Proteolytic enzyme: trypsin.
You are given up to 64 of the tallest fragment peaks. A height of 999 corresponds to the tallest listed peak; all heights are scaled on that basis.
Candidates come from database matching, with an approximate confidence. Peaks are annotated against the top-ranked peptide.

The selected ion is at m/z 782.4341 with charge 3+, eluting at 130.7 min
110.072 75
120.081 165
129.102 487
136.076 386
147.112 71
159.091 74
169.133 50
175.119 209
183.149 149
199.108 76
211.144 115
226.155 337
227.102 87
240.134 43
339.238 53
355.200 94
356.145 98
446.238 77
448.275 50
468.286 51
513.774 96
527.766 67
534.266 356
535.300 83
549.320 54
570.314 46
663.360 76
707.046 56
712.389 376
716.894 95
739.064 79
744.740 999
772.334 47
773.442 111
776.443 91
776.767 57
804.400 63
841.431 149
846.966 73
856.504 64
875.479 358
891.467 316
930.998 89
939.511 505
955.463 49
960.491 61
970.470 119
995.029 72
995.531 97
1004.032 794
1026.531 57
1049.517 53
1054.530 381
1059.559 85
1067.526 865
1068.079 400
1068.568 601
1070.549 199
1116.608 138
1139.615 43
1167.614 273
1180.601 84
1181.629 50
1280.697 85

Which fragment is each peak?
120.081 [Imm-F], 159.091 [Imm-W], 175.119 [y1], 183.149 [a2], 211.144 [b2], 339.238 [b3], 355.200 [int. PKE], 446.238 [int. QGFL], 468.286 [b4], 716.894 [y12++], 744.740 [y19+++], 773.442 [y13++], 776.767 [p-NH3+++], 846.966 [y14++], 856.504 [y8], 875.479 [y15++], 930.998 [y16-NH3++], 939.511 [y16++], 995.029 [y17-H2O++], 995.531 [y17-NH3++], 1004.032 [y17++], 1059.559 [y18-NH3++], 1068.079 [y18++], 1116.608 [y19++]

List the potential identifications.
IPKEQGFLSFWRGNLANVIR (0.99)
Likely co-fragmented peptide: VGQHLGALDYLLPEEYTSTLK [z=3] - 147.112 [y1], 448.275 [y4], 535.300 [b5], 549.320 [y5], 663.360 [b7], 712.389 [y6], 776.443 [b8], 841.431 [y7], 891.467 [b9], 970.470 [y8], 1054.530 [b10], 1067.526 [y9], 1167.614 [b11], 1280.697 [b12]